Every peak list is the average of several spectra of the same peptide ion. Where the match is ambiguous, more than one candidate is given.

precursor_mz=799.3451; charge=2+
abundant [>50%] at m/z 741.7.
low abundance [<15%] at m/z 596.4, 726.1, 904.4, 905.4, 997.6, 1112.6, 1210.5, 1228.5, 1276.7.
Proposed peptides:
- SHYDMNSS[+79.9663]PKPVR: more likely than not, 80%
- SHYDMNS[+79.9663]SPKPVR: less likely, 10%
Fragment assignments (first sequence):
y5 596.4
y9-H3PO4 997.6
y10-H3PO4 1112.6
b8-H3PO4 904.4
b8-H3PO4 isotope 905.4

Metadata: The analysed material came from Plasmodium falciparum. Fragmentation = CID. Fragment m/z values are accurate only to about 0.5.